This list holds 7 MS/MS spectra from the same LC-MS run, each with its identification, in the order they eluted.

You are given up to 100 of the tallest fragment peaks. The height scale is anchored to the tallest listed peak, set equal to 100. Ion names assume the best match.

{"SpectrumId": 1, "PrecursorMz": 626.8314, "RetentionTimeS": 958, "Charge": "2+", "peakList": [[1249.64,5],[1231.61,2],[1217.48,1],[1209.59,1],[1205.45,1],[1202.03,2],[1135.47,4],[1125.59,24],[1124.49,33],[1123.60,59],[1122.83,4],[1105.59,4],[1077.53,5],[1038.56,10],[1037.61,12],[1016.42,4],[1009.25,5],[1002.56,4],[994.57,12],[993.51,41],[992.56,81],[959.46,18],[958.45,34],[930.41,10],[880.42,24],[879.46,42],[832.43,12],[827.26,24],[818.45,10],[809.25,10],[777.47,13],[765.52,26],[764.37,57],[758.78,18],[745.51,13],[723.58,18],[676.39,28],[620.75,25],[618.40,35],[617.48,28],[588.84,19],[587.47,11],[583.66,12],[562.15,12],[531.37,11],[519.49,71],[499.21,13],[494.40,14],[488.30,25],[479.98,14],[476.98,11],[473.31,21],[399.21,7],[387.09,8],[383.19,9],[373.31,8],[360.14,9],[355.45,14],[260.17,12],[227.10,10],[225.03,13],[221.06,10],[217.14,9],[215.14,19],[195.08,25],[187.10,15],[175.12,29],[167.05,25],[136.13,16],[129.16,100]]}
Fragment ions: y1 +R 175.12; y4 +GLQ 473.31; y6 +YQ 764.37; y7 +D 879.46; y8 +L 992.56; y9 +M 1123.60; b2 +KM 260.17; b3 +L 373.31; b4 +D 488.30; b9 1077.53; y3-NH3 399.21; y9-H2O 1105.59; b7-H2O 818.45; prec-H2O++ 617.48; Y immonium 136.13; y6 M+1 765.52; y7 M+1 880.42; y8 M+1 993.51; y9 M+1 1124.49
Candidate: KMLDYQGLQR picked at isotope +1
Conf.: high
Intensity explained: 40%; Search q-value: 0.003

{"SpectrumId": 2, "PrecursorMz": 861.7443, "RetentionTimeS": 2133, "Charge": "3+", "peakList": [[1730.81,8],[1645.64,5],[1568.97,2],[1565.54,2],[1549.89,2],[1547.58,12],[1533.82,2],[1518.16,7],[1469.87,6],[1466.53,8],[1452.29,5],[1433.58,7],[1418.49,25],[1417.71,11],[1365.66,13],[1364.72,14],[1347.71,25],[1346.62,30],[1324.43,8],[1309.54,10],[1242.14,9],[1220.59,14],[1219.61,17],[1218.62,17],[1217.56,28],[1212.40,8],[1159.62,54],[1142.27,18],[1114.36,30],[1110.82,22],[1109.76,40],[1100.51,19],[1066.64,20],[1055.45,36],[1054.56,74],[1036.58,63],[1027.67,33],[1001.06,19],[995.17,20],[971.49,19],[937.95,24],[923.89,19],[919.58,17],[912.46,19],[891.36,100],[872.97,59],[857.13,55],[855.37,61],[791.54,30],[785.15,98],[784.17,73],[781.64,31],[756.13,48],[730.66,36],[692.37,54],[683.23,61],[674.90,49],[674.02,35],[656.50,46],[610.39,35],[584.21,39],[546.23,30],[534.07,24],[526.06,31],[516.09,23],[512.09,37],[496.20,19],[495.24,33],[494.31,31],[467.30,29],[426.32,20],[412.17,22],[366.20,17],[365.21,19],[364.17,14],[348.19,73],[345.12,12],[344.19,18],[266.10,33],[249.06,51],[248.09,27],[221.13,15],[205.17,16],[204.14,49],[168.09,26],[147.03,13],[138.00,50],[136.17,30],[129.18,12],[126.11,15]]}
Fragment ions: y1 +K 147.03; y7 692.37; y9 +AQ 891.36; y10 +Y 1054.56; y11 +Y 1217.56; y12 +E 1346.62; y12++ 674.02; y13 +A 1417.71; y15 +EV 1645.64; y20++ 1109.76; b2 +QH 266.10; b3 +V 365.21; b4 +F 512.09; b9++ 534.07; b12++ +VAE 683.23; y1-H2O 129.18; y20-H2O++ 1100.51; b2-H2O 248.09; b3-NH3 348.19; b4-H2O 494.31; b4-NH3 495.24; b8-H2O 919.58; b15-H2O++ 872.97; prec-H2O+++ 855.37; Y immonium 136.17; y10 M+1 1055.45; y12 M+1 1347.71
Candidate: QHVFPAEKEVAEYYAQSGNSAEK picked at isotope +1
Conf.: high
Intensity explained: 39%; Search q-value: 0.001

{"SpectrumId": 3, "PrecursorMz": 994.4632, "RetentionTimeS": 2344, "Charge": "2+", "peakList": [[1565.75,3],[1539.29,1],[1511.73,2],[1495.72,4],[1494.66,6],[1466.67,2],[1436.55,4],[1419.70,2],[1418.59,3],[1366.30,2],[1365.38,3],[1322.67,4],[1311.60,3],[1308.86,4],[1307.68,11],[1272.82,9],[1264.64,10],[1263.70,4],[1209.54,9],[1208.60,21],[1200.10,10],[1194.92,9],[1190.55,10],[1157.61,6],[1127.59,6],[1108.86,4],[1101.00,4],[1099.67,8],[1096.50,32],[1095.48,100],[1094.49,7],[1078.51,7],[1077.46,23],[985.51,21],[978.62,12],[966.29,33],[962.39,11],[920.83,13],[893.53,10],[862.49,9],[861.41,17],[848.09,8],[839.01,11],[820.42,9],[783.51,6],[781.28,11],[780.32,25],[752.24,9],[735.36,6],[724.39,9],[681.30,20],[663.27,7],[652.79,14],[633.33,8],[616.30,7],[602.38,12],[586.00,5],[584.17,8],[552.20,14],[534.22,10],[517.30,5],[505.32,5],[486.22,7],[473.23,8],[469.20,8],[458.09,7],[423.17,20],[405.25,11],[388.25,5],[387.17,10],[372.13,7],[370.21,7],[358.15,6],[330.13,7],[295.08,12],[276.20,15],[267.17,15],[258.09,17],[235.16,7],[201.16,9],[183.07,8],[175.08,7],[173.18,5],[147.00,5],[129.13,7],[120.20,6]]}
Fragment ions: y1 +K 147.00; y2 +E 276.20; y5 +TEW[Dioxidation] 724.39; y6 +H 861.41; y8 +PH 1095.48; y9 +I 1208.60; y10 +V 1307.68; y11 +E 1436.55; y12 +E 1565.75; y12++ 783.51; b2 +FF 295.08; b3 +Q 423.17; b4 +E 552.20; b5 +E 681.30; b6 +V 780.32; b7 +I 893.53; b9 +PH 1127.59; b10 +H 1264.64; b12 +TE 1494.66; y1-H2O 129.13; y2-H2O 258.09; y8-H2O 1077.46; y9-H2O 1190.55; y11-H2O 1418.59; b3-H2O 405.25; b4-H2O 534.22; b5-H2O 663.27; a2 267.17; a12 1466.67; prec-H2O++ 985.51; b6 M+1 781.28; y6 M+1 862.49; y8 M+1 1096.50; y9 M+1 1209.54; y10 M+1 1308.86; b12 M+1 1495.72
Candidate: FFQEEVIPHHTEW[Dioxidation]EK
Conf.: fairly high
Intensity explained: 57%; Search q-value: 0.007

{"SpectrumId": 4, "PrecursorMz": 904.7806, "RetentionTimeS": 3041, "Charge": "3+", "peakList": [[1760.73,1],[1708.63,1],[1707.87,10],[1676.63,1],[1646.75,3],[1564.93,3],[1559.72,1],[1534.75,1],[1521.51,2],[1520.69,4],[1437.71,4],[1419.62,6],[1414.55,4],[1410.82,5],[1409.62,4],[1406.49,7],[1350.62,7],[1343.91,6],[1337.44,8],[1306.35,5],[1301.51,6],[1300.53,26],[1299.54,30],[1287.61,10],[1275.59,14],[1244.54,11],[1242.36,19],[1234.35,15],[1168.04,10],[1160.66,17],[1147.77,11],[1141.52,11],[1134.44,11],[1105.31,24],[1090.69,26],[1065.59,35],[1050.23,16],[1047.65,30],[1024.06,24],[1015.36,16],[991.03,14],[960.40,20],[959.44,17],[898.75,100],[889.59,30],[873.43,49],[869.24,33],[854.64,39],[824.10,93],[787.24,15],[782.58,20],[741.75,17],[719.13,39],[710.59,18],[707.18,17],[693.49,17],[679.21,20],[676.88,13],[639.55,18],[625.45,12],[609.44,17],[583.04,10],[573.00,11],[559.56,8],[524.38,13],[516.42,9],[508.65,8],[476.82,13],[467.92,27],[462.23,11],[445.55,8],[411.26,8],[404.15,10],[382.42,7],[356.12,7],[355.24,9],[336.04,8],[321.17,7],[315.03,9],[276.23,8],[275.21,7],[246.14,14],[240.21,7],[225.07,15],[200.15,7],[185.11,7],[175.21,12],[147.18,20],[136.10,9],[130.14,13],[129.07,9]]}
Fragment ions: y1 +K 147.18; y2 +V 246.14; y9 1141.52; y10 +T 1242.36; y11 +G 1299.54; y12++ +H 719.13; y14 +PL 1646.75; y14++ 824.10; y19++ 1090.69; y22++ +GHL 1244.54; y23++ +S 1287.61; b2 +HS 225.07; b6 679.21; b9++ +TAT 476.82; b10 +I 1065.59; b12 +PL 1275.59; b13++ +H 707.18; b20++ 1105.31; y1-H2O 129.07; y1-NH3 130.14; y12-NH3 1419.62; b15+++ or b10-H2O++ 524.38; prec-H2O+++ 898.75; Y immonium 136.10; y11 M+1 1300.53
Candidate: HSGHLFTATIPLHGTSDSWYQEVK picked at isotope +1
Conf.: high
Intensity explained: 43%; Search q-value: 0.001

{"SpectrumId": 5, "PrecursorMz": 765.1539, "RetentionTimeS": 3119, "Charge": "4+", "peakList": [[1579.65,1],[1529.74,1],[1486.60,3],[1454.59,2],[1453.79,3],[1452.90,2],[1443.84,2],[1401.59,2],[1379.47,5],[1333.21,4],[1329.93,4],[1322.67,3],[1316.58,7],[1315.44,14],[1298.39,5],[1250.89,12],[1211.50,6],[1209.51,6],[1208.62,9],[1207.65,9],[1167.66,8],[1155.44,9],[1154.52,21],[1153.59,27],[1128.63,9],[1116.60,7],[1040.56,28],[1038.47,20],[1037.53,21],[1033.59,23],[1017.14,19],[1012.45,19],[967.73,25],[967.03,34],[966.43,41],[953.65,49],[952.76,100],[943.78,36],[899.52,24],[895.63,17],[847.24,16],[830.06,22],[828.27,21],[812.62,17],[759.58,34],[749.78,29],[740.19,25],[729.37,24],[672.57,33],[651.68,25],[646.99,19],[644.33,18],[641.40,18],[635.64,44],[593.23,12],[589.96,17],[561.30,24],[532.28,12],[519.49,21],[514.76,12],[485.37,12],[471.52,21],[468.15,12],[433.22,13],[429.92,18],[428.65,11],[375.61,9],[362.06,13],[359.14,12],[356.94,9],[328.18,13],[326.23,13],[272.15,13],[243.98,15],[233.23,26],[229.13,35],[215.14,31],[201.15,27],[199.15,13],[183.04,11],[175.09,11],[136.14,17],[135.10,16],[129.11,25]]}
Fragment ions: y4 433.22; y5 +V 532.28; y9 1037.53; y9++ 519.49; y11 +GI 1207.65; y15++ 847.24; y17++ +PL 952.76; y17+++ 635.64; y25+++ 943.78; b2 +VE 229.13; b3 +V 328.18; b8++ 485.37; b9 +A 1040.56; b10 +I 1153.59; b13++ +PLD 740.19; y1-H2O 129.11; a2 201.15; Y immonium 136.14; b10 M+1 1154.52; y11 M+1 1208.62
Candidate: VEVVEERQAIPLDQNEGIYVQDVKTGK picked at isotope +1
Conf.: high
Intensity explained: 34%; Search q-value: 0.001

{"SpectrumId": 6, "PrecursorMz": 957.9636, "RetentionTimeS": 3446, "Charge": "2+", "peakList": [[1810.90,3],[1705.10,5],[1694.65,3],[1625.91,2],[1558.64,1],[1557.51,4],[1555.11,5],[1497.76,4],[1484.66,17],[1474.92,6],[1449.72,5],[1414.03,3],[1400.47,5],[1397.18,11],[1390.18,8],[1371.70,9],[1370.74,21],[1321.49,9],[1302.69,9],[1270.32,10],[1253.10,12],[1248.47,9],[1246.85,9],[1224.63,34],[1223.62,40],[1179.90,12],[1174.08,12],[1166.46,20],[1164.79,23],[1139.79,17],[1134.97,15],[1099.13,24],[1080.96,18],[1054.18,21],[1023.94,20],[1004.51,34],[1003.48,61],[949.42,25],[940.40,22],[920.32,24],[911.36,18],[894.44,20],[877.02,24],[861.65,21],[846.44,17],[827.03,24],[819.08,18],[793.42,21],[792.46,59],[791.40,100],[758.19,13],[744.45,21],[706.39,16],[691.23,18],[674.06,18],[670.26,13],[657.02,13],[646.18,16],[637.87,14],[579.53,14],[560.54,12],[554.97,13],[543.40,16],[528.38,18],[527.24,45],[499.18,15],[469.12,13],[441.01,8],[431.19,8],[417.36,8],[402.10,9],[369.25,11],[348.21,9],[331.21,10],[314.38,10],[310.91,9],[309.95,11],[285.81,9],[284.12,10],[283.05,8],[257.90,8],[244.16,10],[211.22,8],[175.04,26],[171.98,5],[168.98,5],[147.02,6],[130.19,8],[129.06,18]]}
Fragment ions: y1 +R 175.04; y6 791.40; y8 +PD 1003.48; y9 +Y 1166.46; y10 +G 1223.62; y11 +F 1370.74; y12 +N 1484.66; y14++ +PA 827.03; b7 691.23; b9 +GY 911.36; b3-H2O 244.16; b6-NH3 527.24; b9-NH3 894.44; a4 331.21; a5 402.10; b6-NH3 M+1 528.38; y6 M+1 792.46; y8 M+1 1004.51; y10 M+1 1224.63; y11 M+1 1371.70
Candidate: FGGPANFGYPDPDYLKR picked at isotope +1
Conf.: high
Intensity explained: 42%; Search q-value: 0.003

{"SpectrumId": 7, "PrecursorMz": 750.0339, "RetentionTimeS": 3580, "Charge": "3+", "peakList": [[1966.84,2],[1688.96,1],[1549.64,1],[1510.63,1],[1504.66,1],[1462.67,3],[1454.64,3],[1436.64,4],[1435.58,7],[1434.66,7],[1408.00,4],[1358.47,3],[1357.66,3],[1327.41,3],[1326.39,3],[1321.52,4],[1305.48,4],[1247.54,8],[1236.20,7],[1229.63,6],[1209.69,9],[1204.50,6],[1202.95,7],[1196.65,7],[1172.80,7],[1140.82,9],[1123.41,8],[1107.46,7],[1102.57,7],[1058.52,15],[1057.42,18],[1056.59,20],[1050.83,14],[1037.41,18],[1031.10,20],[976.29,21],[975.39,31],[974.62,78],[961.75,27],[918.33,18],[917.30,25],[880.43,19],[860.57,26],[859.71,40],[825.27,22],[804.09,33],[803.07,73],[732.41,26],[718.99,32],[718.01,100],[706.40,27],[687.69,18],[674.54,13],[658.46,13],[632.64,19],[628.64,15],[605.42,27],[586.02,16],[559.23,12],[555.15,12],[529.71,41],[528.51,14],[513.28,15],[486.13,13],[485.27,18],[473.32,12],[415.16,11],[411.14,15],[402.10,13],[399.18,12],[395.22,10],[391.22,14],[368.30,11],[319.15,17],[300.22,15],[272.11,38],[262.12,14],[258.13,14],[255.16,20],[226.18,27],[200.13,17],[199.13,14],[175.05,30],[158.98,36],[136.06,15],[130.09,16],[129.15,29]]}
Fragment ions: y1 +R 175.05; y2 +S 262.12; y3 +E 391.22; y6++ +QFH 402.10; y9 +YKD 1209.69; y9++ 605.42; y11 +PQ 1434.66; y11++ 718.01; y13++ +GL 803.07; y14++ +I 859.71; y15++ +D 917.30; y16++ +D 974.62; y17++ +L 1031.10; y17+++ 687.69; b2 +WL 300.22; b3 +D 415.16; b17++ 1037.41; y13-H2O+++ 529.71; a2 272.11; Y immonium 136.06; W immonium 158.98; y11 M+1 1435.58
Candidate: WLDDIGLPQYKDQFHESR picked at isotope +1
Conf.: high
Intensity explained: 44%; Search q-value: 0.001

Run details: Organism of origin: Mus musculus. Experimental condition: strain: C57BL/6; material: jejunum enterocytes. The protease here was trypsin. MS2 fragmentation method: HCD. Fragment m/z values are accurate only to about 0.5.